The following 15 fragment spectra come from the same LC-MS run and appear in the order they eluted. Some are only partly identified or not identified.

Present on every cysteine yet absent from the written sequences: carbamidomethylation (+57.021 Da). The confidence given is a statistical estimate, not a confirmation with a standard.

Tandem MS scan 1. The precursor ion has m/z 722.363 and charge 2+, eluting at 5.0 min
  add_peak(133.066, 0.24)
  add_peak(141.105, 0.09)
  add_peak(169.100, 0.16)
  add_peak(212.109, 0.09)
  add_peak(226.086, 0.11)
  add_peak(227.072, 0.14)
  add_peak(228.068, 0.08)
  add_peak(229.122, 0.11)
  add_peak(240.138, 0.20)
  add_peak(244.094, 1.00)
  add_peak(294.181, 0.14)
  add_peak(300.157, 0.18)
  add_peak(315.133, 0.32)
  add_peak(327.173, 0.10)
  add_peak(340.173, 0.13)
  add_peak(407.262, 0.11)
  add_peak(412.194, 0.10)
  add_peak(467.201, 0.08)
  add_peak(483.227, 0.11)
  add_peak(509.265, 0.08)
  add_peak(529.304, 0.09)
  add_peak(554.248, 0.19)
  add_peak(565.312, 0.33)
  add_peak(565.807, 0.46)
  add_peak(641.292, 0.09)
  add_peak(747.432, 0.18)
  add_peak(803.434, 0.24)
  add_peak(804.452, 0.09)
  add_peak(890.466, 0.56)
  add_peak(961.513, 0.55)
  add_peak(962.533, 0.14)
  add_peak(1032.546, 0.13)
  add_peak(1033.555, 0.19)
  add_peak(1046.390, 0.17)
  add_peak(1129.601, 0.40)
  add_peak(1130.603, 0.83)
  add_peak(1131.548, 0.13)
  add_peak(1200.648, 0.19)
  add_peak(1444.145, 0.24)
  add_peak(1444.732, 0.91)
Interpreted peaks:
y2+ 294.18
y3+ 407.26
y7+ 803.43
y8+ 890.47
y9+ 961.51
y10+ 1032.55
y11+ 1129.60
y11++ 565.31
y12+ 1200.65
b2+ 244.09
b3+ 315.13
b5+ 483.23
b6+ 554.25
b7+ 641.29
b2-H2O+ 226.09
Top candidate: DQAPAASGPNQIFK [0.99]
Molecular formula: C63H98N18O21 | Matched intensity: 46%

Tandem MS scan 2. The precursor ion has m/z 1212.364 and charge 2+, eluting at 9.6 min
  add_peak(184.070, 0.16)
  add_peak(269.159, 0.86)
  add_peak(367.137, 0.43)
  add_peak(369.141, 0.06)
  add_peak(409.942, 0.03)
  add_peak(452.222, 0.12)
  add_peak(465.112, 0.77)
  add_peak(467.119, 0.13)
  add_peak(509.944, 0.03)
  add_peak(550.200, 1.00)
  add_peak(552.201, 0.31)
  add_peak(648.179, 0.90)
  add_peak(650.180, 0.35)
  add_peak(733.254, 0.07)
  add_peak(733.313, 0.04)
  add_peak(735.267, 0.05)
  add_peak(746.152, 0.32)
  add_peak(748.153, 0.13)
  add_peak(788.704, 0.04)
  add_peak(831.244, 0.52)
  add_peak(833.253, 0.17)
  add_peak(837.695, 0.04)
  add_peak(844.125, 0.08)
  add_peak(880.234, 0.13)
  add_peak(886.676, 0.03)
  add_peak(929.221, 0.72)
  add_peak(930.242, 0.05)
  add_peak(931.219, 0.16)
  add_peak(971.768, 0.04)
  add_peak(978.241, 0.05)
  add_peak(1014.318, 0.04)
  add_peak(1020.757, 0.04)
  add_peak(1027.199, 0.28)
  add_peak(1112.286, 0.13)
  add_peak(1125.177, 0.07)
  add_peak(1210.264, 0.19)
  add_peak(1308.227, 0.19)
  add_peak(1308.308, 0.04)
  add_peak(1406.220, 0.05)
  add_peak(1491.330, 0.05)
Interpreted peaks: none
Top candidate: unassigned

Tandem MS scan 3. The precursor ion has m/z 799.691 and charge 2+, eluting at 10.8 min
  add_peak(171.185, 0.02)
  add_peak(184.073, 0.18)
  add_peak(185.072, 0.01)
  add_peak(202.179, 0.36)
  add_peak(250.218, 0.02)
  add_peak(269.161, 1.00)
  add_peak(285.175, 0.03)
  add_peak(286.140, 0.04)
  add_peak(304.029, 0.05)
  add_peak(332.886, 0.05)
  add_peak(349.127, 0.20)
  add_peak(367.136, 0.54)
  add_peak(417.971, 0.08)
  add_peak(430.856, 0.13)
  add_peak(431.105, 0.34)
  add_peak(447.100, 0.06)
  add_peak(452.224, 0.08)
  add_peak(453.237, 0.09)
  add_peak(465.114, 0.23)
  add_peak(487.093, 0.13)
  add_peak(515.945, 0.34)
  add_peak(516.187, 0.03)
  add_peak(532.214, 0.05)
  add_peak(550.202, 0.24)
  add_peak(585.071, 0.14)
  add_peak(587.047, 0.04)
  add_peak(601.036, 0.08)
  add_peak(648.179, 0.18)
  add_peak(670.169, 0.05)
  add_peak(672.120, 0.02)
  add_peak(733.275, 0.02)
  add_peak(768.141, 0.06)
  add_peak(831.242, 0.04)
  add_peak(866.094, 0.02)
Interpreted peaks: none
Top candidate: no confident match

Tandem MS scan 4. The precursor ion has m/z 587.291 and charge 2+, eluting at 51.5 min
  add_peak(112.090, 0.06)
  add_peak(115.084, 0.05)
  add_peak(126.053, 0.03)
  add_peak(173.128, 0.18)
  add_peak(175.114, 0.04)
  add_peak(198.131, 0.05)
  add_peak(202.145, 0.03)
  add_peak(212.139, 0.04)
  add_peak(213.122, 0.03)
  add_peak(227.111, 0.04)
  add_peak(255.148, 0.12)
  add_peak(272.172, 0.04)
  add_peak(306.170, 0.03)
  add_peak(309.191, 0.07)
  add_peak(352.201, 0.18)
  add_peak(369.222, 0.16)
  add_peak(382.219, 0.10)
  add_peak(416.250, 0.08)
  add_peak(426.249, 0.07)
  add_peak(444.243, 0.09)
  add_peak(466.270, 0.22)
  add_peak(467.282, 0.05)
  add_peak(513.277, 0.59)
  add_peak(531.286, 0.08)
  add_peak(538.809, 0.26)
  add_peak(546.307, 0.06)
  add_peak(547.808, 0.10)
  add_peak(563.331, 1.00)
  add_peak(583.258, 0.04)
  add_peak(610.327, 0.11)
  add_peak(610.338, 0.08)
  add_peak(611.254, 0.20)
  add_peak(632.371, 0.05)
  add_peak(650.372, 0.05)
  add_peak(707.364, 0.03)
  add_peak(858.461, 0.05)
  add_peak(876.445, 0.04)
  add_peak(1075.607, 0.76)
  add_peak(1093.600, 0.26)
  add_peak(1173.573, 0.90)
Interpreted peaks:
y2+ 272.17
y3+ 369.22
y4+ 466.27
y5+ 563.33
b5+ 611.25
y2-NH3+ 255.15
y3-NH3+ 352.20
y5-NH3+ 546.31
b4-H2O+ 426.25
b5-H3PO4+ 513.28
b6-H3PO4+ 610.33
a2+ 173.13
a5+ 583.26
parent+ 1173.57
Top candidate: SISRS[+79.9663]PPPPR [0.40]; SIS[+79.9663]RSPPPPR [0.35]; S[+79.9663]ISRSPPPPR [0.15]
The site of the modification is ambiguous.

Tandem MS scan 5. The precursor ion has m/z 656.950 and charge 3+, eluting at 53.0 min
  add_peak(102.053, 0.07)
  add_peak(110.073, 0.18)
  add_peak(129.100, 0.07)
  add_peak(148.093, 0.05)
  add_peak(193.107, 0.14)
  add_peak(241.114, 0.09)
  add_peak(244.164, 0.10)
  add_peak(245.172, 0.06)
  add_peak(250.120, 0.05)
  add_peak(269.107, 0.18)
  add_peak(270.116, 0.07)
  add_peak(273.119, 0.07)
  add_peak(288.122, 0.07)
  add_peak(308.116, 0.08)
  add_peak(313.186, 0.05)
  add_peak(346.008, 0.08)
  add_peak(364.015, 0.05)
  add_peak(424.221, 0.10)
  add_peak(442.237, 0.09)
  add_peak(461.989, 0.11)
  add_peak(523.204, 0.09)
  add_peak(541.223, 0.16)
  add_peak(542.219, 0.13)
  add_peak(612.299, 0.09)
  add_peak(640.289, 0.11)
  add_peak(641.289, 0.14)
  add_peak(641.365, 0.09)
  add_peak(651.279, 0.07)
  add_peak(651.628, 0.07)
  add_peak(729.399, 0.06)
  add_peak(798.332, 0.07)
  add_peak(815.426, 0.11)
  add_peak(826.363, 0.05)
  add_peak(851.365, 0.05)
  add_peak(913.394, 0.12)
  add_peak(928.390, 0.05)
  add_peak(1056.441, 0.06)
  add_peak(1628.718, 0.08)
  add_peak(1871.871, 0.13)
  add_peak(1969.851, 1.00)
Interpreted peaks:
y2+ 244.16
y7+ 826.36
y8+ 913.39
b2+ 269.11
b5+ 541.22
b6+ 640.29
b10+ 1056.44
b13++ 651.28
y3-H3PO4+ 313.19
y4-H3PO4+ 442.24
y6-H3PO4+ 641.37
y8-H3PO4+ 815.43
b5-H2O+ 523.20
a2+ 241.11
int(TNG) 273.12
int(TGE) 288.12
imm E 102.05
imm H 110.07
Top candidate: HMTNGVTGEESSAKES[+79.9663]PK [0.98]
Molecular formula: C76H126N23O34PS | Matched intensity: 39%

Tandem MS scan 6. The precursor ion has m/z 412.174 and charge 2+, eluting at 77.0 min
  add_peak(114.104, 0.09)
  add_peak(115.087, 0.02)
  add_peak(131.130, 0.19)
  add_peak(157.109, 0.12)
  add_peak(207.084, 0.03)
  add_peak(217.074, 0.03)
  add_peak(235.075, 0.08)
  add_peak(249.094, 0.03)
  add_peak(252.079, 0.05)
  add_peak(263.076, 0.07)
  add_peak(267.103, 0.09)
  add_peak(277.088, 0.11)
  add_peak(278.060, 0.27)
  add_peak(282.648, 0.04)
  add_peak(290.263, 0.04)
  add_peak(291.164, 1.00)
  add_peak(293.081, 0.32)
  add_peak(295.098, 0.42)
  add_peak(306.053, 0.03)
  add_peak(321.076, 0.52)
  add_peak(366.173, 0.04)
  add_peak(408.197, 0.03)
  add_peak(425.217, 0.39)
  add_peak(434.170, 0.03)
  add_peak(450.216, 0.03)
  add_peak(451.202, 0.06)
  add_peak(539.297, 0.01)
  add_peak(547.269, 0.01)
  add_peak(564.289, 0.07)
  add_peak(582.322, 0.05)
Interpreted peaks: none
Top candidate: no peptide assigned

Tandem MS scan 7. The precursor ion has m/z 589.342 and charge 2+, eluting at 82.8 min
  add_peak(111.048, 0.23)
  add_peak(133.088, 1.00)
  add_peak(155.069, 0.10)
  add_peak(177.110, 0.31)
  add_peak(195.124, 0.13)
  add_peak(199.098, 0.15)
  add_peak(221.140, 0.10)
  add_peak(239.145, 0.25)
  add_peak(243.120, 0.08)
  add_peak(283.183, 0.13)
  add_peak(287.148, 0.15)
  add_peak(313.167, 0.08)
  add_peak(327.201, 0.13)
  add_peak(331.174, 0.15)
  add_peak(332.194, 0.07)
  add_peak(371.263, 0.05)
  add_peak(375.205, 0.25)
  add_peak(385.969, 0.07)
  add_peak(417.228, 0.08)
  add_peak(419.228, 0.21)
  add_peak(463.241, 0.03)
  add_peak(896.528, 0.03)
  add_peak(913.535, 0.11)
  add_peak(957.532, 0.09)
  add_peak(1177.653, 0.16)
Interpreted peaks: none
Top candidate: unknown

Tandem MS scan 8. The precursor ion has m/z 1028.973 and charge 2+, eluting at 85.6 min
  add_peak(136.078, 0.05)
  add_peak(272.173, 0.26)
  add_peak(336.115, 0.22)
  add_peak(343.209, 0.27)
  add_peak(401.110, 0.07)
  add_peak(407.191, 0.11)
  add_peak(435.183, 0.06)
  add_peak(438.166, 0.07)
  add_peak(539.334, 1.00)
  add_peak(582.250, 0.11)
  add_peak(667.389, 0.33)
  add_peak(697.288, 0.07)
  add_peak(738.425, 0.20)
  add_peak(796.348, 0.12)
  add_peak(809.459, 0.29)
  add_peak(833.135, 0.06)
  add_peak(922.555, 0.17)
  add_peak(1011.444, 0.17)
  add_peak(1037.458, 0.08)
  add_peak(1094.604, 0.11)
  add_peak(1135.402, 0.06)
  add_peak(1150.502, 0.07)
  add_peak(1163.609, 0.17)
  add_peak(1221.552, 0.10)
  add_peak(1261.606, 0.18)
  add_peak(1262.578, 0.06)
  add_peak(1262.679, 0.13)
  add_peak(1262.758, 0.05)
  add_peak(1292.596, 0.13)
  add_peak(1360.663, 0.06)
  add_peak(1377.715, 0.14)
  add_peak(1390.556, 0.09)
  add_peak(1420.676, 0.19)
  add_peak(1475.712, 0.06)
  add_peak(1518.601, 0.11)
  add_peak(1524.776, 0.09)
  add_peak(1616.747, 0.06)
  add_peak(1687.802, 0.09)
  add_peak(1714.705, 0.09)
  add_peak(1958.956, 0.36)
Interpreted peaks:
y2+ 272.17
y3+ 343.21
y5+ 539.33
y6+ 667.39
y7+ 738.43
y8+ 809.46
y9+ 922.56
y11+ 1094.60
y12+ 1261.61
y13+ 1360.66
y14+ 1475.71
b3+ 336.12
b4+ 435.18
b5+ 582.25
b6+ 697.29
b7+ 796.35
b10+ 1135.40
b13+ 1390.56
b14+ 1518.60
b16+ 1714.71
y12-H3PO4+ 1163.61
y13-H3PO4+ 1262.68
y14-H3PO4+ 1377.72
y15-H3PO4+ 1524.78
b11-H3PO4+ 1150.50
b12-H3PO4+ 1221.55
b13-H3PO4+ 1292.60
b16-H3PO4+ 1616.75
b17-H3PO4+ 1687.80
a4+ 407.19
imm Y 136.08
Top candidate: YGDVFDVS[+79.9663]GDLAAQPVAPR [0.99]
Molecular formula: C88H134N23O32P | Matched intensity: 82%

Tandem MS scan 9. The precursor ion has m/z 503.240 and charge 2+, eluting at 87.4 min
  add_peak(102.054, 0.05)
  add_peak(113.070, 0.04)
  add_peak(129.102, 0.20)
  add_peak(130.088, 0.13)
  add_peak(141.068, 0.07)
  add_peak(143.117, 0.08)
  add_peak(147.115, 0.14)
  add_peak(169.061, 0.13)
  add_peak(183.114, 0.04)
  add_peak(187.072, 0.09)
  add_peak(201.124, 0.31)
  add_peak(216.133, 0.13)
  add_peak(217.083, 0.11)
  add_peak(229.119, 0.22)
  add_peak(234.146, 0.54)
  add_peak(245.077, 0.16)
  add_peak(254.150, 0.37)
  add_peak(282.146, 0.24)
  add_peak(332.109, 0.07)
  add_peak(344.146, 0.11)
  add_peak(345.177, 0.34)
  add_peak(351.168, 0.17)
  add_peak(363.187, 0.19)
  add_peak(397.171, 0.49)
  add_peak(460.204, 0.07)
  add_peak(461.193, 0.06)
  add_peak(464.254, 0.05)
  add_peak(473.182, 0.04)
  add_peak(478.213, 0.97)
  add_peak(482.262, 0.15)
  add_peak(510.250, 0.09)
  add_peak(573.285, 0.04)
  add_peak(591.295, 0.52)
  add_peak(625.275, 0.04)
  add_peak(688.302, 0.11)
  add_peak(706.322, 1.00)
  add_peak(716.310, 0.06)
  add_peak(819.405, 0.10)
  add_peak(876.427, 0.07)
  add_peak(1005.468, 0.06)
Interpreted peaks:
y1+ 147.12
y2+ 234.15
y3+ 363.19
y4+ 478.21
y5+ 591.30
y6+ 706.32
y7+ 819.41
y8+ 876.43
b2+ 187.07
y1-H2O+ 129.10
y1-NH3+ 130.09
y2-H2O+ 216.13
y3-H2O+ 345.18
y4-H2O+ 460.20
y4-NH3+ 461.19
y5-H2O+ 573.29
b2-H2O+ 169.06
b3-H2O+ 282.15
b4-H2O+ 397.17
b5-H2O+ 510.25
b6-H2O+ 625.28
a1+ 102.05
parent+ 1005.47
int(ID-CO) 201.12
int(ES) 217.08
int(ID) 229.12
int(DE) 245.08
int(DES) 332.11
int(DID) 344.15
Top candidate: EGIDIDESK [0.99]
Molecular formula: C41H68N10O19 | Matched intensity: 85%

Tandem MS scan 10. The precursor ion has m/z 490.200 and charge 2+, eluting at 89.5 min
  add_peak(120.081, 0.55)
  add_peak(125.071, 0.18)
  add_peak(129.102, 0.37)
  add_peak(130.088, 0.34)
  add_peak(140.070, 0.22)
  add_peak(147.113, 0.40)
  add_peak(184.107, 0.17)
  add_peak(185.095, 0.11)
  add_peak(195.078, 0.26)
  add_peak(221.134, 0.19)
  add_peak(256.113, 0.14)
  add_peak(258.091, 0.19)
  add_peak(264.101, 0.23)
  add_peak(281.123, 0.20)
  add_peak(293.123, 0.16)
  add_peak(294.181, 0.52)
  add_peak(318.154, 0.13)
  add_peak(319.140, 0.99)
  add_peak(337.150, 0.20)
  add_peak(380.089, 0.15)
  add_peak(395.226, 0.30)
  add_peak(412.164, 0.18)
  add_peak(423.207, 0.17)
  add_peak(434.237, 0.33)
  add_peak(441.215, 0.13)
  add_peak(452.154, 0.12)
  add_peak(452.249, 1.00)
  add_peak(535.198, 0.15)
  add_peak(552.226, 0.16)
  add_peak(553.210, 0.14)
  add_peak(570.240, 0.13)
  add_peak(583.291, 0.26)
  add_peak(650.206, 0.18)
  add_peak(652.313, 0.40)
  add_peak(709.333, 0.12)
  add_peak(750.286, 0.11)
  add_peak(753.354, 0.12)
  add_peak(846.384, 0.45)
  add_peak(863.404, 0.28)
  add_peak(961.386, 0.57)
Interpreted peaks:
y1+ 147.11
y2+ 294.18
y3+ 395.23
y4+ 452.25
y5+ 583.29
y6+ 750.29
y1-H2O+ 129.10
y1-NH3+ 130.09
y4-H2O+ 434.24
y6-H3PO4+ 652.31
y7-H3PO4+ 753.35
b3-NH3+ 380.09
parent-H3PO4++ 441.22
imm F 120.08
Top candidate: QTS[+79.9663]MGTFK [0.99]
Molecular formula: C38H63N10O16PS | Matched intensity: 45%

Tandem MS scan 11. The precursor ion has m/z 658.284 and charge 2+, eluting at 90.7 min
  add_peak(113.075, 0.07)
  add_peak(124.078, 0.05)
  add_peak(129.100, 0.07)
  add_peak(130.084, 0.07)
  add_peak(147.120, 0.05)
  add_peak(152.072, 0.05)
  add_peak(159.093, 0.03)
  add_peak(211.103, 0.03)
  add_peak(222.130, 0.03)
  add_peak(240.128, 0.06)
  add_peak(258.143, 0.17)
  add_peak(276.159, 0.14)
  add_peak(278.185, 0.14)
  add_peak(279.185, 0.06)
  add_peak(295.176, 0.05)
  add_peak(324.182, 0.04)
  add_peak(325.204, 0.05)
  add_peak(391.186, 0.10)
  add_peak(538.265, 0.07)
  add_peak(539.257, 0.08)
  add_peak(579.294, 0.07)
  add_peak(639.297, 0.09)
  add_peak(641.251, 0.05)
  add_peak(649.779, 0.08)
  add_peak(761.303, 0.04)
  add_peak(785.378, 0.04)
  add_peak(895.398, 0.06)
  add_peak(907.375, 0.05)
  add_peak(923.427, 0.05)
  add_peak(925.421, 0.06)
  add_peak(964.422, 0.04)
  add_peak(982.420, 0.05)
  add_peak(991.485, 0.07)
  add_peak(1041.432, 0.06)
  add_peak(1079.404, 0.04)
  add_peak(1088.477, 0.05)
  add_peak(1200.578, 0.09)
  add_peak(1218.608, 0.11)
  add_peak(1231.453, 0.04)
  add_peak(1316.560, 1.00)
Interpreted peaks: none
Top candidate: none found

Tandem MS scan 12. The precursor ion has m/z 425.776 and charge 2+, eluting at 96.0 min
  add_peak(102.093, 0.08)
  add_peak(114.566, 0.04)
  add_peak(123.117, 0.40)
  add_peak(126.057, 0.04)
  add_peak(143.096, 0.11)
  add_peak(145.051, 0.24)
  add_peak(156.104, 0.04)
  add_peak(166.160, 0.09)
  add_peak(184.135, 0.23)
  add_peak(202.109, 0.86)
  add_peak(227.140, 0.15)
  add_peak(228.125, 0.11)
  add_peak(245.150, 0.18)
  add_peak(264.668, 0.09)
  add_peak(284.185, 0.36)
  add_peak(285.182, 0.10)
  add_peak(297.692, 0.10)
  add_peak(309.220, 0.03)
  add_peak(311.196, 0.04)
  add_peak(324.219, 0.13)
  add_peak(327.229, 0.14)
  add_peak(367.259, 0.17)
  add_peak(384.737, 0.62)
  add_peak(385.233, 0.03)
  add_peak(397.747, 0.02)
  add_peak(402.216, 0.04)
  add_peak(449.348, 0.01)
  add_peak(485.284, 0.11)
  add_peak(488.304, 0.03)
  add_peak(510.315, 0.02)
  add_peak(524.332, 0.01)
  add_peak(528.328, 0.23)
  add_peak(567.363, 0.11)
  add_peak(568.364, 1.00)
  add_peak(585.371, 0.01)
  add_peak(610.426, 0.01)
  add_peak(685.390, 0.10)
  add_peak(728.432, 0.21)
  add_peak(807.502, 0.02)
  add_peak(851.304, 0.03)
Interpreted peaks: none
Top candidate: unidentified

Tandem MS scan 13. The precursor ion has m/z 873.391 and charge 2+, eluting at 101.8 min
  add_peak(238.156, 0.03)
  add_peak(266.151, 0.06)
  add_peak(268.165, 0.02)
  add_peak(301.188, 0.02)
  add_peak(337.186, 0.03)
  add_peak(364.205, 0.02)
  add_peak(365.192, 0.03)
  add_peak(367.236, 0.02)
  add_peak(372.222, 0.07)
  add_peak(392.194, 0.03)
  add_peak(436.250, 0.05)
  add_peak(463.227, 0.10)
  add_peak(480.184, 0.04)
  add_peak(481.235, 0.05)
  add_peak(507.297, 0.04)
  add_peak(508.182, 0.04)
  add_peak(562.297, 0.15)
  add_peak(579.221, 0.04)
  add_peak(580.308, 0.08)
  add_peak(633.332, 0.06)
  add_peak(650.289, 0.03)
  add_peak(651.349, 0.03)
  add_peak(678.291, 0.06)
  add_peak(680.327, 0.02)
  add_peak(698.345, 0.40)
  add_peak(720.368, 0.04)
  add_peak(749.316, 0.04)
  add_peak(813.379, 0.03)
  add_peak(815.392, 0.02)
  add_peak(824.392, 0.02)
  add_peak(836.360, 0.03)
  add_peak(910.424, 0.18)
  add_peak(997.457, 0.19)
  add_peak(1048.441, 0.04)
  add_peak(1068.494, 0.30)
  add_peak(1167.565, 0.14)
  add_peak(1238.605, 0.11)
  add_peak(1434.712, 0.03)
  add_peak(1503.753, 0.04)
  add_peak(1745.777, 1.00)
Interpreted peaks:
y3+ 301.19
y4+ 372.22
y8+ 698.35
y9+ 813.38
y10+ 910.42
y11+ 997.46
y12+ 1068.49
y13+ 1167.57
y14+ 1238.61
y16+ 1434.71
b5+ 508.18
b6+ 579.22
b7+ 678.29
b8+ 749.32
b9+ 836.36
b11+ 1048.44
y8-H2O+ 680.33
y17-H3PO4+ 1503.75
b6-H3PO4+ 481.24
b7-H3PO4+ 580.31
b8-H3PO4+ 651.35
a5+ 480.18
a7+ 650.29
parent-H3PO4++ 824.39
parent+ 1745.78
int(PVA) 268.17
int(PVAV) 367.24
Top candidate: GSS[+79.9663]PVAVASPDPGGDAGPK [0.80]; GS[+79.9663]SPVAVASPDPGGDAGPK [0.20]
The site of the modification is ambiguous.

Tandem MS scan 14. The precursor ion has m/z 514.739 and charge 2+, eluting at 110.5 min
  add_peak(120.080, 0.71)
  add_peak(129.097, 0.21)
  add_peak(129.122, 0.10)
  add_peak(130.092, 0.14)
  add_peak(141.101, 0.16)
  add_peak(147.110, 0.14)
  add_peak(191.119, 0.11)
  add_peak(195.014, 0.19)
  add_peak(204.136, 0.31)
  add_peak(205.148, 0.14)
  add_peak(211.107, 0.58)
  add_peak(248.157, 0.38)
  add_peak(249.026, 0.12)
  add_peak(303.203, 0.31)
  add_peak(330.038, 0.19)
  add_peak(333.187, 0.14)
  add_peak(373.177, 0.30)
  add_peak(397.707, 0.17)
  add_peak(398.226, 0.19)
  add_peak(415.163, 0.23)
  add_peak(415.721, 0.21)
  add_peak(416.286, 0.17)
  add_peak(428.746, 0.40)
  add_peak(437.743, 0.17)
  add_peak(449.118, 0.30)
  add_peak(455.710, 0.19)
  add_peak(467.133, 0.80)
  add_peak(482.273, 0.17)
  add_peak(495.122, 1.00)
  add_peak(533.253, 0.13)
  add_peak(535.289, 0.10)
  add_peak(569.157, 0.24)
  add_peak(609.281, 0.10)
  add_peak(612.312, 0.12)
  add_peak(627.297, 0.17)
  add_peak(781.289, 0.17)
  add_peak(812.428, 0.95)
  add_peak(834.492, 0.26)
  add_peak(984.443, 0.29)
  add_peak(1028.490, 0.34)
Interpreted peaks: none
Top candidate: none found

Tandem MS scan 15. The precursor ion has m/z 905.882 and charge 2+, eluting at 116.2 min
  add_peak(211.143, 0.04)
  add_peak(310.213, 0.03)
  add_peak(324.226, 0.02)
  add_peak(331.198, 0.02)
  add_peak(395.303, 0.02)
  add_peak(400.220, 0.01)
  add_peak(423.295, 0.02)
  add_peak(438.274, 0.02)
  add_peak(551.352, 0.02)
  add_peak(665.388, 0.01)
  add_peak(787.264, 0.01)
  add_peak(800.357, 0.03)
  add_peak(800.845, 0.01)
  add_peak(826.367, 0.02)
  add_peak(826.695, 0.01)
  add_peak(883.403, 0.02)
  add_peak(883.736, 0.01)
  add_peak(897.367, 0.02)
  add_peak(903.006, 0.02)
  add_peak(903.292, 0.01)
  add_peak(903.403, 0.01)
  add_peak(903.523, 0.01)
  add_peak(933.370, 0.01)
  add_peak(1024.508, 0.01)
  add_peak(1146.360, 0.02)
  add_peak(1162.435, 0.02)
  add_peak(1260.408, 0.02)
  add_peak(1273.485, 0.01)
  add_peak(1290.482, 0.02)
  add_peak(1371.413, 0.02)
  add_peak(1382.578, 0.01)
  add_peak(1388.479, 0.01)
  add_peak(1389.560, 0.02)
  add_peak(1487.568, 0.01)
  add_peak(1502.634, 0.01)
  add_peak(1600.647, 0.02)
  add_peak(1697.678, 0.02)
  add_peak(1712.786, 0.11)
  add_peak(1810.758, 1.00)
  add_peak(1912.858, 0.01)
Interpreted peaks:
y3+ 331.20
y6+ 787.26
y9+ 1146.36
y10+ 1260.41
y11+ 1388.48
y14+ 1697.68
b2+ 211.14
b3+ 324.23
b4+ 423.30
b5+ 551.35
b6+ 665.39
b9+ 1024.51
y4-H3PO4+ 400.22
y8-H3PO4+ 933.37
y10-H3PO4+ 1162.44
y11-H3PO4+ 1290.48
y12-H3PO4+ 1389.56
y13-H3PO4+ 1502.63
y14-H3PO4++ 800.36
b12-H3PO4+ 1382.58
a4+ 395.30
parent-NH3++ 897.37
parent+ 1810.76
int(PLV) 310.21
Top candidate: IPLVQNDEDCES[+79.9663]PSK [0.98]
Molecular formula: C71H116N19O32PS | Matched intensity: 81%

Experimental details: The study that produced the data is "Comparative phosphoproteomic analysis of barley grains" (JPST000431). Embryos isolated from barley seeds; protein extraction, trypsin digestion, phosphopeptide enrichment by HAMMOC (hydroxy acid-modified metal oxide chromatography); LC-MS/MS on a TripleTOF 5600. Cleaved with trypsin. Measurements were performed with TripleTOF 5600 as the instrument.